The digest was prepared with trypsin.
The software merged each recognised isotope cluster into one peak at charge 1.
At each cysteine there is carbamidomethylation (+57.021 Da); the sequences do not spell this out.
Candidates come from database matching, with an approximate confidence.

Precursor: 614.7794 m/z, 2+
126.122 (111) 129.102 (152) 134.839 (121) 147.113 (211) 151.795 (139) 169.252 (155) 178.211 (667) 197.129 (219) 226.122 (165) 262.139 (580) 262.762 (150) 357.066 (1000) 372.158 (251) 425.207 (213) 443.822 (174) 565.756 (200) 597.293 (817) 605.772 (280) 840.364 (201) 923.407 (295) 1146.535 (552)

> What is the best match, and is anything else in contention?
QLM(ox)DQATYDK
Est. probability: 0.99

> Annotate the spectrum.
129.102 y1-H2O, 147.113 y1, 262.139 y2, 372.158 b3-NH3, 425.207 y3, 597.293 y5, 605.772 precursor-H2O^2+, 840.364 y7, 923.407 y8-CH4SO

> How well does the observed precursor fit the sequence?
That is an error of +0.1 ppm, since the calculated m/z is 614.7794.